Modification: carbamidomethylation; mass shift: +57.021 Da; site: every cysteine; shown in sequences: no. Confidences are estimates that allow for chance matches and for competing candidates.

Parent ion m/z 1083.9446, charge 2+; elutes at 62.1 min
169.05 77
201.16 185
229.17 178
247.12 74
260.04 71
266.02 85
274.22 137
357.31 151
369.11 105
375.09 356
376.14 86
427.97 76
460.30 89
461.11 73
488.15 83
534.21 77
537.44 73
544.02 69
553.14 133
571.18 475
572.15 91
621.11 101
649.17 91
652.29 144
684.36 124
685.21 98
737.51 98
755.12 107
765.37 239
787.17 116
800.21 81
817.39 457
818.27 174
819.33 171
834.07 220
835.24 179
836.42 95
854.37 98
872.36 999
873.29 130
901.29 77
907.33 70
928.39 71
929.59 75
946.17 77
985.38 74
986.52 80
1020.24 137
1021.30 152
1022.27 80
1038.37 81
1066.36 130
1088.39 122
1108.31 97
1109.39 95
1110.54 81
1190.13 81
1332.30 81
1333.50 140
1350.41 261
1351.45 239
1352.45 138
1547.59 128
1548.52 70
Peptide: ICMEDGQWSGGEPVCVDID
Conf.: 99%
Other contenders: n/a
PTMs: only the fixed ones; Calculated monoisotopic mass: 2165.8704 Da; Specificity: one end was not made by the enzyme; Residues whose order the peaks leave open: I1-C2, M3-E4, G6-Q7, S9-G11, P13-D17, I18-D19
Explained peaks:
169.05 77 unassigned
201.16 185 unassigned
229.17 178 unassigned
247.12 74 y2+
260.04 71 unassigned
266.02 85 unassigned
274.22 137 b2+
357.31 151 unassigned
369.11 105 unassigned
375.09 356 unassigned
376.14 86 unassigned
427.97 76 unassigned
460.30 89 unassigned
461.11 73 unassigned
488.15 83 unassigned
534.21 77 b4+
537.44 73 unassigned
544.02 69 unassigned
553.14 133 unassigned
571.18 475 unassigned
572.15 91 unassigned
621.11 101 y5+ or a5+
649.17 91 b5+
652.29 144 unassigned
684.36 124 unassigned
685.21 98 unassigned
737.51 98 unassigned
755.12 107 unassigned
765.37 239 unassigned
787.17 116 unassigned
800.21 81 unassigned
817.39 457 y7+
818.27 174 y7+ 13C
819.33 171 unassigned
834.07 220 b7+
835.24 179 unassigned
836.42 95 unassigned
854.37 98 unassigned
872.36 999 unassigned
873.29 130 unassigned
901.29 77 unassigned
907.33 70 unassigned
928.39 71 y8-H2O+
929.59 75 unassigned
946.17 77 y8+
985.38 74 y9-H2O+
986.52 80 unassigned
1020.24 137 b8+
1021.30 152 unassigned
1022.27 80 unassigned
1038.37 81 unassigned
1066.36 130 unassigned
1088.39 122 unassigned
1108.31 97 unassigned
1109.39 95 unassigned
1110.54 81 unassigned
1190.13 81 unassigned
1332.30 81 b12-H2O+
1333.50 140 y12+
1350.41 261 b12+
1351.45 239 b12+ 13C
1352.45 138 unassigned
1547.59 128 unassigned
1548.52 70 unassigned

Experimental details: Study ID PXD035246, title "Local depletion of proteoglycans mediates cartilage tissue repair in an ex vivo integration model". Sample source (organism): Sus scrofa domesticus. Sample conditions: material: articular cartilage explant; medium: SILAC DMEM with 10% dialyzed FBS, heavy arginine and lysine. The digesting enzyme was trypsin. Instrument: Orbitrap Fusion Lumos; fragmentation: HCD. Low-resolution MS/MS; allow 0.5 m/z on fragment masses.